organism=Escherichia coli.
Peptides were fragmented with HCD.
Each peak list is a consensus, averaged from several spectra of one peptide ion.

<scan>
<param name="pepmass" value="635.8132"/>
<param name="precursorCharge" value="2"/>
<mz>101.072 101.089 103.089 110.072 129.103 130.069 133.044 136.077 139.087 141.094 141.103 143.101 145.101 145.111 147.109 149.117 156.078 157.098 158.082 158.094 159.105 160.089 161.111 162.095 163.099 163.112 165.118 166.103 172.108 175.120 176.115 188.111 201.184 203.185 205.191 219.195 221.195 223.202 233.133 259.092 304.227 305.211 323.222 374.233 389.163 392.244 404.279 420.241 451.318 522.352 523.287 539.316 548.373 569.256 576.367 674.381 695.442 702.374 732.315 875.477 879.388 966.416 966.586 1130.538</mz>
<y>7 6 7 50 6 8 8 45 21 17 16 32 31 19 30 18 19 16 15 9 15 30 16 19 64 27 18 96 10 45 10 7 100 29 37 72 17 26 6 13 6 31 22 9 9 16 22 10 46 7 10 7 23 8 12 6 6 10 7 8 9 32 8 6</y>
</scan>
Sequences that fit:
#1 (itraq8)-SFYYC(cam)AR 0.90
PTMs: an iTRAQ 8-plex tag on the N-terminus and carbamidomethylation on C5; Theoretical neutral mass: 1269.6119 Da; Cleavages seen: 4 of 6; From protein: tRNA hydroxylation protein P (trhP, P76403); Protein positions: 294-300; Order not shown by the fragments: Y4-A6
Assignments:
| m/z | ion |
|---|---|
| 133.044 | imm(C(cam)) |
| 136.077 | imm(Y) |
| 158.094 | y1-NH3+ |
| 175.120 | y1+ |
| 305.211 | whole tag |
| 389.163 | y3-NH3+ |
| 392.244 | b1+ |
| 539.316 | b2+ |
| 569.256 | y4+ |
| 674.381 | a3+ |
| 702.374 | b3+ |
| 732.315 | y5+ |
| 879.388 | y6+ |